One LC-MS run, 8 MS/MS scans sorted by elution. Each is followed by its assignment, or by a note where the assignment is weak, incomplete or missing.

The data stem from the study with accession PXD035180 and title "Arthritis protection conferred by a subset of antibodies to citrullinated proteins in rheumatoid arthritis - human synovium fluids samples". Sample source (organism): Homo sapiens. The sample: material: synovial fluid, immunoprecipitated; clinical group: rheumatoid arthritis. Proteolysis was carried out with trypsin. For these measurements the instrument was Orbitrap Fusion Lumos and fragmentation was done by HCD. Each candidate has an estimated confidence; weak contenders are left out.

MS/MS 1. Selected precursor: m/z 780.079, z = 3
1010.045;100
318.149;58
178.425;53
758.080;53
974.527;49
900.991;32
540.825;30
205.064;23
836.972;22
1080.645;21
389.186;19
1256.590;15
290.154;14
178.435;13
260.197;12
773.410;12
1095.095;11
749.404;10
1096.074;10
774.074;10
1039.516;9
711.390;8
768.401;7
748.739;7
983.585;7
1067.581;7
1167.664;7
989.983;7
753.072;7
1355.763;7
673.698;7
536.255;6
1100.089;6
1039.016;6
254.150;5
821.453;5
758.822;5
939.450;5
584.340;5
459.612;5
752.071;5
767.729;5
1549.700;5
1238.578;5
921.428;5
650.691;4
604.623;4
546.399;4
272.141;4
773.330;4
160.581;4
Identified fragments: {"260.197": "y2", "983.585": "y9", "1080.645": "y10", "540.825": "y10++", "1167.664": "y11", "584.340": "y11++", "1355.763": "y13", "900.991": "y17++", "974.527": "y18++", "1010.045": "y19++", "673.698": "y19+++", "711.390": "y20+++", "1095.095": "y21++", "205.064": "b2", "318.149": "b3", "389.186": "b4", "536.255": "b5", "1256.590": "b12", "1039.016": "b20++", "254.150": "b3-CH4SO", "1238.578": "b12-H2O", "290.154": "a3", "758.080": "precursor-CH4SO+++", "773.410": "precursor-H2O+++", "1039.516": "b20++ M+1"}
Proposed sequence: M[Oxidation]GLAFESTKSTSPPKQAEAVLK via the M+2 peak
Assignment confidence: high
Runners-up: none in contention
Theoretical neutral mass: 2335.2093 Da
Explained intensity: 70%
Bonds covered: 10 of 21
Organism: Homo sapiens
Residues whose order the peaks leave open: E6-K9, S10-T11, P14-V20, L21-K22

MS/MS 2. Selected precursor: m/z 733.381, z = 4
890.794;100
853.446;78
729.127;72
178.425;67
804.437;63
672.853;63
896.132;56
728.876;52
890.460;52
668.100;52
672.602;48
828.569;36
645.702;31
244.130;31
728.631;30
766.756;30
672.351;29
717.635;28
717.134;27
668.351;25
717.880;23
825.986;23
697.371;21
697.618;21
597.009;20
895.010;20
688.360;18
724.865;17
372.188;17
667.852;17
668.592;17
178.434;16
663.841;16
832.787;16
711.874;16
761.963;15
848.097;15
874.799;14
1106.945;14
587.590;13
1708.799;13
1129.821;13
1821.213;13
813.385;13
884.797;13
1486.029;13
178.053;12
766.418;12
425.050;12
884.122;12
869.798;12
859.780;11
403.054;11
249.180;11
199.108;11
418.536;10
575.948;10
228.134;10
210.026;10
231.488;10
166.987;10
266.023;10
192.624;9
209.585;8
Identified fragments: {"828.569": "y8", "825.986": "y16++", "645.702": "y18+++", "766.418": "y21+++", "804.437": "y22+++", "853.446": "y23+++", "896.132": "y24+++", "672.351": "y24++++", "244.130": "b3", "372.188": "b4", "717.134": "precursor-CH4SO++++", "728.631": "precursor-H2O++++", "728.876": "precursor-NH3++++", "672.602": "y24++++ M+1", "672.853": "y24++++ M+2", "729.127": "precursor-NH3++++ M+1", "766.756": "y21+++ M+1"}
Proposed sequence: SGVQM[Oxidation]NTNFFHESGLEAHVALKAGKLK via the M+1 peak
Assignment confidence: low
Runners-up: none in contention

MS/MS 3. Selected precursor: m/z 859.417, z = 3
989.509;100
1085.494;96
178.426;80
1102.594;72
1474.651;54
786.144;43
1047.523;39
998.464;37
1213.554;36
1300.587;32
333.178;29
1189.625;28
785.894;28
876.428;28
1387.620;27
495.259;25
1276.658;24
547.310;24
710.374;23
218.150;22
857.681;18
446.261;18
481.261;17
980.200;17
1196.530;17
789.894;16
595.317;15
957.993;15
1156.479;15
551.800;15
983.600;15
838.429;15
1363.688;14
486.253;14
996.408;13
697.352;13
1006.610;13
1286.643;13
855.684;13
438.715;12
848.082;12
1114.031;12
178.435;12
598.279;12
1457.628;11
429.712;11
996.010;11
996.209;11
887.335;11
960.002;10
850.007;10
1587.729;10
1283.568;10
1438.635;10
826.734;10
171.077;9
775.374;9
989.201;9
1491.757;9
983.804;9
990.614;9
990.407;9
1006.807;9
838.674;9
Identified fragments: {"218.150": "y2", "333.178": "y3", "446.261": "y4", "547.310": "y5", "710.374": "y6", "838.429": "y7", "998.464": "y8", "1085.494": "y9", "1213.554": "y10", "1300.587": "y11", "1387.620": "y12", "1474.651": "y13", "1587.729": "y14", "775.374": "b7", "876.428": "b8", "438.715": "b8++", "989.509": "b9", "495.259": "b9++", "1102.594": "b10", "551.800": "b10++", "1189.625": "b11", "595.317": "b11++", "1276.658": "b12", "1363.688": "b13", "1491.757": "b14", "789.894": "b15++", "1196.530": "y10-NH3", "598.279": "y10-H2O++", "1283.568": "y11-NH3", "1457.628": "y13-NH3", "429.712": "b8-H2O++", "486.253": "b9-H2O++", "1114.031": "b20-NH3++"}
Proposed sequence: GM[Dioxidation]TRPLSTLISSSQSC[Carbamidomethyl]QYTLDAK
Assignment confidence: moderate
Runners-up: none in contention

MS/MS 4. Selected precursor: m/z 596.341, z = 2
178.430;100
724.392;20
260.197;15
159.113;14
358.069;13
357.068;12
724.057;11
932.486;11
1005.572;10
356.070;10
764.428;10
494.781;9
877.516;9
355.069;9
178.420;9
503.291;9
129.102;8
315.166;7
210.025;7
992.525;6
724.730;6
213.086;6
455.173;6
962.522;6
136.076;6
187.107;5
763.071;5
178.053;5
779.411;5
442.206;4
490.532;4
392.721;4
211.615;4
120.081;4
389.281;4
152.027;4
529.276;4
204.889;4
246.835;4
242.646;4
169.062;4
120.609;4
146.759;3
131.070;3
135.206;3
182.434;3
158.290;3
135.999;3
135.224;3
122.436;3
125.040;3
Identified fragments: {"260.197": "y2", "764.428": "y6", "877.516": "y7", "1005.572": "y8", "503.291": "y8++", "187.107": "b2", "315.166": "b3", "932.486": "b8", "129.102": "y1-H2O", "494.781": "y8-NH3++", "159.113": "a2", "120.081": "imm(F)"}
Proposed sequence: SVQINFKDLK
Assignment confidence: low
Runners-up: none in contention

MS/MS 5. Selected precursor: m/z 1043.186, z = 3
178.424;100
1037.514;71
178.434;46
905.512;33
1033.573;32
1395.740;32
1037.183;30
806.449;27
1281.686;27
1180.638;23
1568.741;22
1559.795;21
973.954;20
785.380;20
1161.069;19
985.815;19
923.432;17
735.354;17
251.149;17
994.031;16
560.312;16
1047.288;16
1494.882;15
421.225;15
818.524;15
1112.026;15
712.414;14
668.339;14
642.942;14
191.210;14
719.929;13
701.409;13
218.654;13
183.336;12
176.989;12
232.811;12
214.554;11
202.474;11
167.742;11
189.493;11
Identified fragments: {"806.449": "y8", "905.512": "y9", "1033.573": "y10", "1180.638": "y11", "1281.686": "y12", "1395.740": "y13", "712.414": "b6", "1568.741": "b13", "923.432": "b15++", "973.954": "b16++", "1161.069": "b19++", "1037.183": "precursor-NH3+++", "1037.514": "precursor-NH3+++ M+1"}
Proposed sequence: ERAQKVVTFC[Carbamidomethyl]DYAYNTFQVTTGGMVLK via the M+1 peak
Assignment confidence: high
Runners-up: none in contention
Theoretical neutral mass: 3125.5314 Da
Explained intensity: 42%
Bonds covered: 8 of 26
Organism: Homo sapiens
Residues whose order the peaks leave open: E1-V6, V7-A13, T20-K27

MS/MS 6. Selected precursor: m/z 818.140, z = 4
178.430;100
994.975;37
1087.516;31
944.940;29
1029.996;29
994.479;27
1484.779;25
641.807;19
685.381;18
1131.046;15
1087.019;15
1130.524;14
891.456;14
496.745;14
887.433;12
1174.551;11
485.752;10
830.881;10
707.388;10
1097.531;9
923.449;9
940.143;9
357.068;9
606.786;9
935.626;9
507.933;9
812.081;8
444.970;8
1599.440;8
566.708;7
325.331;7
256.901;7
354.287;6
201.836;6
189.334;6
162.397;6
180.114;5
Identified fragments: {"830.881": "y14++", "887.433": "y15++", "944.940": "y16++", "994.479": "y17++", "1029.996": "y18++", "1087.019": "y19++", "1130.524": "y20++", "707.388": "b6", "923.449": "b8", "1097.531": "b10", "641.807": "b12++", "496.745": "b9-H2O++", "994.975": "y17++ M+1", "1087.516": "y19++ M+1"}
Proposed sequence: QRPPDLDTSSNAVDLLFFTDESGDSRGW[Oxidation]K
Assignment confidence: very low
Runners-up: none in contention

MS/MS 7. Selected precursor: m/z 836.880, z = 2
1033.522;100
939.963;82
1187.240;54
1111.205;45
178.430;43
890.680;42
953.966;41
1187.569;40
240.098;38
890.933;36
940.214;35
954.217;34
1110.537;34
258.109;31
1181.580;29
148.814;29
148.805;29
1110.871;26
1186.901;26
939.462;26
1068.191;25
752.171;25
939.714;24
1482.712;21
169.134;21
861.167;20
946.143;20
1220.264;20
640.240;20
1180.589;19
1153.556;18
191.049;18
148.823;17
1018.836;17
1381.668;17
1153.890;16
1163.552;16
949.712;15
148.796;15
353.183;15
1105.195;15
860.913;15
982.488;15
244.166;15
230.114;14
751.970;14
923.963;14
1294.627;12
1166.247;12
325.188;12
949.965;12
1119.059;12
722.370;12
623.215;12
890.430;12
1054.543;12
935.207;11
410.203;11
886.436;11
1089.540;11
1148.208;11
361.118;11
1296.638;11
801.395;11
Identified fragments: {"244.166": "y2", "722.370": "y6", "1033.522": "y9", "1180.589": "y10", "1294.627": "y11", "1381.668": "y12", "1482.712": "y13", "191.049": "b1", "640.240": "b5", "1163.552": "y10-NH3", "361.118": "b3-H2O", "623.215": "b5-NH3"}
Proposed sequence: [Carbamyl]-M[Oxidation]TSNFPVDLSDYPK
Assignment confidence: high
Runners-up: none in contention
Theoretical neutral mass: 1671.7450 Da
Explained intensity: 18%
Bonds covered: 7 of 13
Organism: Homo sapiens
Residues whose order the peaks leave open: P6-D8, L9-Y12, P13-K14

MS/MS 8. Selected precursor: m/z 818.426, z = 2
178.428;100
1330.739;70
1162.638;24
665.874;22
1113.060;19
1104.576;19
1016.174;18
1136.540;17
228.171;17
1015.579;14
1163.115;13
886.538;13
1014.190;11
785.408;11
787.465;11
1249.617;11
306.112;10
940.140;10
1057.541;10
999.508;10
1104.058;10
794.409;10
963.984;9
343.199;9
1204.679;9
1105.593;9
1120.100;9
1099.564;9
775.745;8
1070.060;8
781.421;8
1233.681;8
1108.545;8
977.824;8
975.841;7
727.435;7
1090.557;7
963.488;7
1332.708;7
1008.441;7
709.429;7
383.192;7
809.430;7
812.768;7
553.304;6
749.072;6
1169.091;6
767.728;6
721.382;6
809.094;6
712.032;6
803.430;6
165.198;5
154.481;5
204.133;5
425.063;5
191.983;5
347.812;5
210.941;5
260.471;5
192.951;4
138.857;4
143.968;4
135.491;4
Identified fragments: {"787.465": "y7", "886.538": "y8", "1015.579": "y9", "1162.638": "y10", "1233.681": "y11", "1330.739": "y12", "665.874": "y12++", "306.112": "b3", "809.430": "precursor-H2O++"}
Proposed sequence: GTM[Oxidation]PAFEVSLQALQK
Assignment confidence: high
Runners-up: none in contention
Theoretical neutral mass: 1634.8338 Da
Explained intensity: 25%
Bonds covered: 6 of 14
Organism: Homo sapiens
Peptide ends: one end was not made by the enzyme
Residues whose order the peaks leave open: G1-M3, S9-K15